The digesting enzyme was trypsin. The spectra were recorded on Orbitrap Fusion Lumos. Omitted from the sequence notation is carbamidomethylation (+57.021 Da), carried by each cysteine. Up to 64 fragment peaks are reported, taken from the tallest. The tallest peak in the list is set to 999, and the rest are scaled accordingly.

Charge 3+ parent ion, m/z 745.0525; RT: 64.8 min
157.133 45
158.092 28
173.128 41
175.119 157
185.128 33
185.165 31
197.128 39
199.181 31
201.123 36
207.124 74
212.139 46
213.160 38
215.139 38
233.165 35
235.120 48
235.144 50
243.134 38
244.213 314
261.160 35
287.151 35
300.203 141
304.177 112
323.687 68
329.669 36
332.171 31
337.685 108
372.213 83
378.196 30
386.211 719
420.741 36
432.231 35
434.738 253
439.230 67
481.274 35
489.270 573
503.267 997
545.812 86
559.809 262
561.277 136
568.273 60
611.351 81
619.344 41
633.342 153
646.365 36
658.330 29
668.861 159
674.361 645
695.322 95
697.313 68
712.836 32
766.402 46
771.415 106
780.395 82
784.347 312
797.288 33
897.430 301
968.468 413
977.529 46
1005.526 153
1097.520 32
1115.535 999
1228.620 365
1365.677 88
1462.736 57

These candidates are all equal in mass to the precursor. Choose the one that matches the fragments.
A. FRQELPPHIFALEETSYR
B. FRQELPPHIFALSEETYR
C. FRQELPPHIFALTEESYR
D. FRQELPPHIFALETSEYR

Result: B, FRQELPPHIFALSEETYR. Counting the matched b and y ions gives 22 for A, 25 for B, 22 for C and 22 for D.

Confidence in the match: confident
Marked peaks: 157.133 internal AL-CO | 158.092 y1-NH3 | 173.128 internal LS-CO | 175.119 y1 | 185.128 internal AL | 201.123 internal LS | 207.124 internal PH-CO | 215.139 internal EL-CO | 233.165 internal IF-CO | 235.120 internal PH | 243.134 internal EL | 261.160 internal IF | 287.151 b2-NH3 | 304.177 b2 | 332.171 internal PPH | 337.685 b5²⁺ | 386.211 b6²⁺ | 432.231 b3 | 434.738 b7²⁺ | 439.230 y3 | 503.267 b8²⁺ | 559.809 b9²⁺ | 561.277 b4 | 568.273 y4 | 633.342 b10²⁺ | 646.365 a5 | 668.861 b11²⁺ | 674.361 b5 | 697.313 y5 | 771.415 b6 | 780.395 y13²⁺ | 784.347 y6 | 897.430 y7 | 968.468 y8 | 977.529 a8 | 1005.526 b8 | 1097.520 y9-H2O | 1115.535 y9 | 1228.620 y10 | 1365.677 y11 | 1462.736 y12